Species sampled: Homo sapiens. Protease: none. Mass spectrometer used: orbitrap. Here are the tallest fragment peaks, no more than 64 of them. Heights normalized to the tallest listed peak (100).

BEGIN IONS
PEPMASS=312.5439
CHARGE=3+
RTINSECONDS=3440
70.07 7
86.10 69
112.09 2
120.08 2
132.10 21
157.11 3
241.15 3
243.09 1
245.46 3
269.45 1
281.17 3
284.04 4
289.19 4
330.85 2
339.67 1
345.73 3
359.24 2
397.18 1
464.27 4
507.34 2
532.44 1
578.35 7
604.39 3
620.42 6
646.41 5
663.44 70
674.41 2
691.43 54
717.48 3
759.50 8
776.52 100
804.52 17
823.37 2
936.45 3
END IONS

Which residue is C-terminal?
Leucine or isoleucine, L/I.

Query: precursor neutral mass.
Applying (m/z − 1.00728) × 3 yields 934.610 Da.

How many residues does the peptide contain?
Residues: 8.

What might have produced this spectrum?
RPARPLLL
Certainty: almost certain, 99%

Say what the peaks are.
70.07: P immonium | 86.10: L/I immonium | 112.09: R-NH3 immonium | 132.10: y1+ | 241.15: b4++ | 281.17: b5-NH3++ | 464.27: b4-NH3+ | 578.35: b5+ | 663.44: a6+ | 674.41: b6-NH3+ | 691.43: b6+ | 776.52: a7+ | 804.52: b7+

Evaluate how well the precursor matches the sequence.
Since the calculated m/z is 312.5431, the error works out to +2.4 ppm.

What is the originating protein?
AP-5 complex subunit beta-1 (AP5B1, Q2VPB7), residues 719 to 726.

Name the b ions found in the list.
b4, b5, b6 and b7.